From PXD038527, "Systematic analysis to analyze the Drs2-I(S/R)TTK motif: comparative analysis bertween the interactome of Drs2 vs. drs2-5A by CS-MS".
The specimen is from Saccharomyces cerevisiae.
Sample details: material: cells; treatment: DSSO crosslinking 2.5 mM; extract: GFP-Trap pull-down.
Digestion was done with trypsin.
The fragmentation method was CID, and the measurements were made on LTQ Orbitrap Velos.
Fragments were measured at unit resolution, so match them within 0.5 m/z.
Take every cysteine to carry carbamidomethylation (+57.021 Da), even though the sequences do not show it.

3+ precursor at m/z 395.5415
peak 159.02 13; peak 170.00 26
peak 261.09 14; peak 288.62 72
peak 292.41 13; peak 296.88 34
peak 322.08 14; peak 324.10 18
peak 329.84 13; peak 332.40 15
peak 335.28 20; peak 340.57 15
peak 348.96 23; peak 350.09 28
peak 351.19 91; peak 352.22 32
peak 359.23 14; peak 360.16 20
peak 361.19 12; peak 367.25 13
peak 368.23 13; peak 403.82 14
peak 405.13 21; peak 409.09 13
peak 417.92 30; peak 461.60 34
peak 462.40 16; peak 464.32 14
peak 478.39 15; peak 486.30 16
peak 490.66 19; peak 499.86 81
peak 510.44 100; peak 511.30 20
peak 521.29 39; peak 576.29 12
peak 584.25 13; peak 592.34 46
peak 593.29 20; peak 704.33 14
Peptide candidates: {"WYKN[Deamidated]AGLGFK": 0.95}
Chemical formula: C58H81N13O14
Precursor error: +0.1 ppm
Intensity explained: 42%
Bonds covered: 6 of 9
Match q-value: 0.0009
Taxon: Saccharomyces cerevisiae
Observed mass: 1183.603 Da
Labelled peaks: 351.19: y3 +GFK; 464.32: y4 +L; 521.29: y5 +G; 261.09: y5++; 592.34: y6 +A; 296.88: y6++; 499.86: y9++ +YKN[Deamidated]; 350.09: b2 +WY; 417.92: b7++; 322.08: a2; 159.02: immonium W; 352.22: y3 iso1